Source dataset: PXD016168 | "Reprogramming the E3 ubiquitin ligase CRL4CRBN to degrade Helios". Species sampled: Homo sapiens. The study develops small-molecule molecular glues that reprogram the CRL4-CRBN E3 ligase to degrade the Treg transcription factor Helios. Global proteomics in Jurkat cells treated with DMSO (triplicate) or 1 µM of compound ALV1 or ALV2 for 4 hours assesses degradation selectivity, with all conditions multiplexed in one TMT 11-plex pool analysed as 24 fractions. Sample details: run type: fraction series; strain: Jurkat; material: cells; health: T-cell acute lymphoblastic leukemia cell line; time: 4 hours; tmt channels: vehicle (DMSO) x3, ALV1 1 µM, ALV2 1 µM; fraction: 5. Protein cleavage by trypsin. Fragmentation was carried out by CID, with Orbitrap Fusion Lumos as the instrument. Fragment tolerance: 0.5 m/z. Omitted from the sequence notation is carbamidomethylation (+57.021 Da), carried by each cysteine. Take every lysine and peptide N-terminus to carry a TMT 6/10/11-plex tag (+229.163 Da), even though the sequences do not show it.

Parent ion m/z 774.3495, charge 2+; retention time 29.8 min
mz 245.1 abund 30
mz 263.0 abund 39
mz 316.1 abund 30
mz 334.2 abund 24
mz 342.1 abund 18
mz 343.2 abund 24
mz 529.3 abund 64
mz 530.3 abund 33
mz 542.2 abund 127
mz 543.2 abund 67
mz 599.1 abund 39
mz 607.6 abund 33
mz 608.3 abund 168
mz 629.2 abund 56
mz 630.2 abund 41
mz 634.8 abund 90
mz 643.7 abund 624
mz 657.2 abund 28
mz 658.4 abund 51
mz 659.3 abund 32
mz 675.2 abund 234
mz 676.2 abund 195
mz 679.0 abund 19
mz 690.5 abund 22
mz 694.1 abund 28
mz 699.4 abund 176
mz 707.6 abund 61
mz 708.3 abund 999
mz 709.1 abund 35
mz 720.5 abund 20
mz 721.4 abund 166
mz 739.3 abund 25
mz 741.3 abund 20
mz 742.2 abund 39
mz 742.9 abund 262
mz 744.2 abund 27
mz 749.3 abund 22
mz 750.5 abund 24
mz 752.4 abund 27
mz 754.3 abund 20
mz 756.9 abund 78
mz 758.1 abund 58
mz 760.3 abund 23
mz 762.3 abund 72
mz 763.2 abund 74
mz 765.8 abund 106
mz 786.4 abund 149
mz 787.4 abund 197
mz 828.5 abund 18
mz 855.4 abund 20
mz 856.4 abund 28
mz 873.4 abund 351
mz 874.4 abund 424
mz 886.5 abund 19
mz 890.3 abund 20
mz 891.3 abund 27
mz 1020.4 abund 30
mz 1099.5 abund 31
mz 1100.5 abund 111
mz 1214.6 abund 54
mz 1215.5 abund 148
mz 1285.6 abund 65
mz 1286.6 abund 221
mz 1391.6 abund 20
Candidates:
* IGEEQSPEDAED - confident
Theoretical neutral mass: 1546.6838 Da
Explained intensity: 21%
Backbone bonds with an ion: 8 of 11
Termini: one end was not made by the enzyme
Order not shown by the fragments: G2-E3, P7-E8, E11-D12
Peaks accounted for: b6 (873.4), y6 (675.2), b5 (786.4), y7 (762.3), b10 (1285.6), b3 (529.3), b9 (1214.6), b4 (658.4), y2 (263.0), b8 (1099.5), y2-H2O (245.1), y3-H2O (316.1), y6-H2O (657.2), b6-NH3 (856.4), y7-H2O (744.2), b1 (343.2), y3 (334.2), b6-H2O (855.4), y8 (890.3)